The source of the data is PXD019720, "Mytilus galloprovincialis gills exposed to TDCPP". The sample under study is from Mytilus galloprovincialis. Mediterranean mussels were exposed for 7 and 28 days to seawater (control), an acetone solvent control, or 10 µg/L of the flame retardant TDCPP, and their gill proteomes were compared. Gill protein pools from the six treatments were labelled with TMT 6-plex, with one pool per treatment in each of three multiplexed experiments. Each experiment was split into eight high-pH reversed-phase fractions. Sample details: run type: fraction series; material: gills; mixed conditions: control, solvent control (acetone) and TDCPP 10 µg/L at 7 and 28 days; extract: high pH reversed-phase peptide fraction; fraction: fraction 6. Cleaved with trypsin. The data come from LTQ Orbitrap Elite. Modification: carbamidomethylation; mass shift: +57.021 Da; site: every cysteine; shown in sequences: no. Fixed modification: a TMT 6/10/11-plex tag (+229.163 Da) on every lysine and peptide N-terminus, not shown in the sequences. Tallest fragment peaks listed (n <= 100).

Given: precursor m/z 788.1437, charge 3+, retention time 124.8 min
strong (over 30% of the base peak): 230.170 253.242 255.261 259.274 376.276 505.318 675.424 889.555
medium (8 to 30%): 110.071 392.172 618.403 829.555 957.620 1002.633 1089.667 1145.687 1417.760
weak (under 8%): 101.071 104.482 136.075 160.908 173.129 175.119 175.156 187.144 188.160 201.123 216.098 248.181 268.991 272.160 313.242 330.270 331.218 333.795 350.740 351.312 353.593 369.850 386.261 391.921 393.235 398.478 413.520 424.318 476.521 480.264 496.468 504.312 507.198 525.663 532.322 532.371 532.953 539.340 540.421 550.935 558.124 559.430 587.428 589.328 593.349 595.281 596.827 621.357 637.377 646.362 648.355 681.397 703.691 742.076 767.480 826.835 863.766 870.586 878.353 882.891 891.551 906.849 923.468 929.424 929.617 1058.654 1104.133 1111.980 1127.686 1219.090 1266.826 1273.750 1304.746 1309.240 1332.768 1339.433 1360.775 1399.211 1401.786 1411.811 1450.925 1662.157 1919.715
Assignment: KLEQTSQSLTLGIEK, 0.99
PTMs: only the fixed ones
Formula: C96[13C]12H187N22[15N]3O32
Precursor mass error: +0.2 ppm
Explained intensity: 43%
Observed mass: 2361.409 Da
Peak assignments:
mz,ion
101.071,Q immonium
230.170,whole tag
272.160,int(TLG)
376.276,y1
505.318,y2
559.430,a1
587.428,b1
618.403,y3
637.377,b7^2
675.424,y4
829.555,b3
889.555,y6
929.617,a4
957.620,b4
1002.633,y7
1058.654,b5
1089.667,y8
1127.686,b6-H2O
1145.687,b6
1273.750,b7
1304.746,y10
1360.775,b8